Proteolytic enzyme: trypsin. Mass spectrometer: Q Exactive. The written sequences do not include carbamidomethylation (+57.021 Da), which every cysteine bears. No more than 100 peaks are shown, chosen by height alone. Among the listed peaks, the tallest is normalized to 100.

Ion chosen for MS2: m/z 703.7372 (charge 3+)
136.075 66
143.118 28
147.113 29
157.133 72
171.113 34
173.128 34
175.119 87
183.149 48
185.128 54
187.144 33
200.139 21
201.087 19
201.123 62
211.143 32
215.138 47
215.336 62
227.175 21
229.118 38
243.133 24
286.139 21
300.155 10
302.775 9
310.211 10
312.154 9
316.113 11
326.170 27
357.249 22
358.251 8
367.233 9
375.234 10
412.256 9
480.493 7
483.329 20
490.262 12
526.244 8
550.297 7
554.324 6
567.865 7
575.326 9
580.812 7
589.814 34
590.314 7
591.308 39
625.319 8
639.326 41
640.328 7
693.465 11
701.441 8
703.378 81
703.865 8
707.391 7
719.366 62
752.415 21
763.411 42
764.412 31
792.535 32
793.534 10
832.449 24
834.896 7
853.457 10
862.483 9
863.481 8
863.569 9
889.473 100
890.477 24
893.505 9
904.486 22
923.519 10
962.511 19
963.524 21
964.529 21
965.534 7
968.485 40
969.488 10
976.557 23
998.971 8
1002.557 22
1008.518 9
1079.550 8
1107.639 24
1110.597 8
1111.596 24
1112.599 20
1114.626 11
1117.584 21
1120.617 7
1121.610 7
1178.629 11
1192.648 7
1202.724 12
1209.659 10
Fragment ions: 175.119 (y1), 375.234 (y3), 490.262 (y4), 591.308 (y5), 719.366 (y6), 832.449 (y7), 889.473 (y8), 1002.557 (y9), 1117.584 (y10), 185.128 (b2), 483.329 (b5), 693.465 (b7), 792.535 (b8), 863.569 (b9), 1107.639 (b11), 554.324 (b11^2), 1202.724 (b12-H2O), 157.133 (a2), 286.139 (DLG internal), 300.155 (VAE internal), 310.211 (PLV internal), 316.113 (AED internal), 412.256 (LGLQ internal), 625.319 (PLVAED internal), 793.534 (b8 M+1), 890.477 (y8 M+1)
Match: ALGKLPLVAEDLGLQTDSLR
Est. probability: 0.99
Modified residues: none
Formula: C93H161N25O30
Monoisotopic mass: 2108.1841 Da
Intensity explained: 34%
Bond coverage: 14 of 19
Residues whose order the peaks leave open: A1-L2, G3-L5, P6-L7, S18-L19